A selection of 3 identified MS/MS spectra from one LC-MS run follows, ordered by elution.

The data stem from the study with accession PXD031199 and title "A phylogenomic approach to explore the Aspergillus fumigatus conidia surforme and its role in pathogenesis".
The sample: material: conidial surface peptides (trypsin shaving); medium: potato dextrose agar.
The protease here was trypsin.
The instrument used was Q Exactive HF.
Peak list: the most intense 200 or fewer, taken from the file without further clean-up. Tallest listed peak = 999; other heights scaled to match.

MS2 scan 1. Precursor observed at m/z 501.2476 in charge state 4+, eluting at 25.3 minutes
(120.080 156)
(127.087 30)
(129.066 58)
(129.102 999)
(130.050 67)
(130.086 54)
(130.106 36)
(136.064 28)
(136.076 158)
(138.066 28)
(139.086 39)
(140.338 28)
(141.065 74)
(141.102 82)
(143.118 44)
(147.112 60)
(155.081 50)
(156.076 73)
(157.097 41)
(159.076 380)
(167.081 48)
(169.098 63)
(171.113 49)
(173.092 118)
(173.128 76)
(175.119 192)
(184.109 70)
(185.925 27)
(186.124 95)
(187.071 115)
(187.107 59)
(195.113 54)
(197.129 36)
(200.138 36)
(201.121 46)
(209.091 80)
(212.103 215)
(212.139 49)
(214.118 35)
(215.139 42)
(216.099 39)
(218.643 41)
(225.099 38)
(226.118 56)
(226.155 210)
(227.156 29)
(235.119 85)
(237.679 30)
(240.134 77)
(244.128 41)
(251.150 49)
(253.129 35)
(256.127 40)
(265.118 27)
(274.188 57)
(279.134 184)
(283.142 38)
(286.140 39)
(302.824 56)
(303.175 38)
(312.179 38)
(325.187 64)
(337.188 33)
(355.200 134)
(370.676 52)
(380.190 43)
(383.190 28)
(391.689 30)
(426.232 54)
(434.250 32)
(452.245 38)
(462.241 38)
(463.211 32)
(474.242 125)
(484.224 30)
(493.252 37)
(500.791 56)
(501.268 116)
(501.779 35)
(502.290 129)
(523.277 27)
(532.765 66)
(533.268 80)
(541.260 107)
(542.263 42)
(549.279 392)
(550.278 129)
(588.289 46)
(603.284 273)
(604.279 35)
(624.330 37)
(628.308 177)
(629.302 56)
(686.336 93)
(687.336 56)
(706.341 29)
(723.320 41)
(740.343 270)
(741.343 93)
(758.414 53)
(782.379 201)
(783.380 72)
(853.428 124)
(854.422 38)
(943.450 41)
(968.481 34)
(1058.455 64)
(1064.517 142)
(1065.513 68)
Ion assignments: y(1) = 175.12, y(4) = 474.24, y(5) = 603.28, y(6) = 740.34, y(6)++ = 370.68, y(7) = 853.43, y(9) = 1064.52, y(9)++ = 532.77, b(2) = 187.07, b(5) = 541.26, y(6)-NH3 = 723.32, a(2) = 159.08, a(3) = 256.13, internal-PNL = 325.19, internal-PKE-H2O = 337.19, internal-PKE = 355.20, internal-LHE = 380.19, internal-APKE = 426.23, internal-PKEPAT = 624.33, y(9)++ isotope = 533.27, b(5) isotope = 542.26, y(6) isotope = 741.34, y(9) isotope = 1065.51
Suggested sequence: DAPKEPATQPNLHENNAR (0.90)

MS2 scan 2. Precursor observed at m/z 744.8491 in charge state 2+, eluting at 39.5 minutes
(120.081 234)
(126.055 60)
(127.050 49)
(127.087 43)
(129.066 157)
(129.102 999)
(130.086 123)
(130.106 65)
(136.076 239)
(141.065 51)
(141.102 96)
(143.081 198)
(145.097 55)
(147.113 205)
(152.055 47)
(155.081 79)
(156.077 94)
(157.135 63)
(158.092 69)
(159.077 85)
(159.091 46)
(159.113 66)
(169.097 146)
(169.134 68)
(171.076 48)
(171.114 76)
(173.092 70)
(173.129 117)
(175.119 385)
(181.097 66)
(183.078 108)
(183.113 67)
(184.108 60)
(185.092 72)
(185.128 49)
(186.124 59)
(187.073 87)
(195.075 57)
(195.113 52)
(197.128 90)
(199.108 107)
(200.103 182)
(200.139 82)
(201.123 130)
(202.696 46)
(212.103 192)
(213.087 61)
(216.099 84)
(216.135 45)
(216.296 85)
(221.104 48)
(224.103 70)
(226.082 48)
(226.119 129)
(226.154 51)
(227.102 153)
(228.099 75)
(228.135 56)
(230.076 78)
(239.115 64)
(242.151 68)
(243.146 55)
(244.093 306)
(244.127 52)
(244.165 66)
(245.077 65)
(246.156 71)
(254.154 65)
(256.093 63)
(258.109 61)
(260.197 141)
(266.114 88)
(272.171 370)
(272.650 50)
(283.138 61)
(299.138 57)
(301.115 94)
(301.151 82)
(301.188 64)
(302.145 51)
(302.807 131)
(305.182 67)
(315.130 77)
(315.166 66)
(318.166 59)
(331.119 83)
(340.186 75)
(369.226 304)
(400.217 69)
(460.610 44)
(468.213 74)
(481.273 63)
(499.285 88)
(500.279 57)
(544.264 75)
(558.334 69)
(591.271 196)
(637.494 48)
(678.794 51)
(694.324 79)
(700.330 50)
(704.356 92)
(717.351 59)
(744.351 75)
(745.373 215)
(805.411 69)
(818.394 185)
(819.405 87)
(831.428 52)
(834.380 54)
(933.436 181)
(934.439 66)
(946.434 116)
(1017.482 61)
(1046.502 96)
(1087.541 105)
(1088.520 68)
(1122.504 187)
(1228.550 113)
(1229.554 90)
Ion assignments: y(1) = 175.12, y(2) = 246.16, y(5) = 591.27, y(6) = 704.36, y(7) = 818.39, y(8) = 933.44, y(9) = 1046.50, b(2) = 143.08, y(1)-NH3 = 158.09, y(14)-H2O++ = 700.33, a(3) = 186.12, y(8) isotope = 934.44
Suggested sequence: AAAGGDLDNLSEEAR (0.90)

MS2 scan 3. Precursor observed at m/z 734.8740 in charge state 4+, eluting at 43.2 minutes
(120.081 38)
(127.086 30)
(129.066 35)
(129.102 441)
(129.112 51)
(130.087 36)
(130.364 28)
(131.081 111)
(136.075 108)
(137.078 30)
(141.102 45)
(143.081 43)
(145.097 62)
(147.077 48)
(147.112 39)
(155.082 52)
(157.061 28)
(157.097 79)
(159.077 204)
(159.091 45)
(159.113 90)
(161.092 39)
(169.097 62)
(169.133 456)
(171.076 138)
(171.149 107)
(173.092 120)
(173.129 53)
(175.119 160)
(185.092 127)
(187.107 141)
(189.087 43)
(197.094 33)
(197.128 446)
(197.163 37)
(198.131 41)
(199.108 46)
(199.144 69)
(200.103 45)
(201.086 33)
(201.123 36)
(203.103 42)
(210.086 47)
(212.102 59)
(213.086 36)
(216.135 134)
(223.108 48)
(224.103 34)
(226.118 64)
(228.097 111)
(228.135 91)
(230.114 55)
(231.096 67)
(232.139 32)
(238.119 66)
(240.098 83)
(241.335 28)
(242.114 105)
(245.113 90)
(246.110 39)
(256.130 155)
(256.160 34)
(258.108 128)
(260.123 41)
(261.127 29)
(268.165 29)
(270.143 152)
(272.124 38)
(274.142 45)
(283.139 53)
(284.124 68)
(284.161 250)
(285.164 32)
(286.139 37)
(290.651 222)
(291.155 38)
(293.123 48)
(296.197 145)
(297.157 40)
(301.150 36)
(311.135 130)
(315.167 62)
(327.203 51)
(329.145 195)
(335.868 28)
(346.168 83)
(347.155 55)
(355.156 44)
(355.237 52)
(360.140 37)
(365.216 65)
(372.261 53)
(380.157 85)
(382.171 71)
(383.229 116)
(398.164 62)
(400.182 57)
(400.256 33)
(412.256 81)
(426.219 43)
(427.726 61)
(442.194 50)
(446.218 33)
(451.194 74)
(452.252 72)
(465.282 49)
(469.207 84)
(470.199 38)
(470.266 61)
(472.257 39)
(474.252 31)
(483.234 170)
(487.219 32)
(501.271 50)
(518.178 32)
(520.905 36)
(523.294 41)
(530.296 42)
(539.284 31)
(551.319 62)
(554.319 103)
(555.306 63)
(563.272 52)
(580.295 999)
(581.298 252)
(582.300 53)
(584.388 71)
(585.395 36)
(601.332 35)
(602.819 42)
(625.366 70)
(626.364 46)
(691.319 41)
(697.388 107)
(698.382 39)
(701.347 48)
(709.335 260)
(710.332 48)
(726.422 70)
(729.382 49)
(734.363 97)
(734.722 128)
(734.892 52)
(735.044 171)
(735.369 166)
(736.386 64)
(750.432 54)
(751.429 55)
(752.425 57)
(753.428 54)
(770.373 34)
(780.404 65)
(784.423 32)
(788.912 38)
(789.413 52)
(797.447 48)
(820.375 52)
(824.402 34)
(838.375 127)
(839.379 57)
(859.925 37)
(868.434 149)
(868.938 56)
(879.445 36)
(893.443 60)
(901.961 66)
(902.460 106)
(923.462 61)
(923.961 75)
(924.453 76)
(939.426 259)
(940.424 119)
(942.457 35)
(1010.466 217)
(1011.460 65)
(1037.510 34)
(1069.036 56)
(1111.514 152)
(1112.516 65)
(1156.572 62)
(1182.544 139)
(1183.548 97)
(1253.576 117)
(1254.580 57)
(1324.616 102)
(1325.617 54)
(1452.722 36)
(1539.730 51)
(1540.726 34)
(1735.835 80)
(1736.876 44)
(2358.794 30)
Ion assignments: y(1) = 175.12, y(2) = 232.14, y(4) = 426.22, y(5) = 483.23, y(6) = 580.30, y(6)++ = 290.65, y(7) = 709.34, y(8) = 838.38, y(9) = 939.43, y(10) = 1010.47, y(11) = 1111.51, y(12) = 1182.54, y(13) = 1253.58, y(14) = 1324.62, y(15) = 1452.72, y(16) = 1539.73, y(16)++ = 770.37, y(18) = 1735.84, y(18)++ = 868.43, y(22)++ = 1069.04, b(2) = 159.08, b(3) = 246.11, b(4) = 347.16, b(8) = 701.35, b(29)+++ = 902.46, y(6)-NH3 = 563.27, y(7)-H2O = 691.32, y(7)-H2O++ = 346.17, y(8)-H2O = 820.38, y(18)-NH3++ = 859.93, y(19)-H2O++ = 923.46, y(19)-NH3++ = 923.96, b(3)-H2O = 228.10, b(4)-H2O = 329.15, b(5)-H2O = 400.18, b(6)-H2O = 487.22, a(2) = 131.08, internal-PGG = 212.10, internal-ASP-H2O = 238.12, internal-STA-H2O = 242.11, internal-ASP = 256.13, internal-STA = 260.12, internal-VSS = 274.14, internal-EPG = 284.12, internal-SPV = 284.16, internal-PVV = 296.20, internal-SVQ-H2O = 297.16, internal-SVQ = 315.17, internal-TEE = 360.14, internal-SPVV = 383.23, internal-PVSK = 412.26, imm R = 129.11, internal-SPV isotope = 285.16, y(6)++ isotope = 291.16, y(6) isotope = 581.30, y(6) 2nd isotope = 582.30, y(7) isotope = 710.33, y(8) isotope = 839.38, y(18)++ isotope = 868.94, y(9) isotope = 940.42, y(11) isotope = 1112.52, y(12) isotope = 1183.55, y(13) isotope = 1254.58, y(14) isotope = 1325.62, y(16) isotope = 1540.73
Suggested sequence: ASSTASPVVSSVQPVSKAAATATEEPGGHGR (0.99)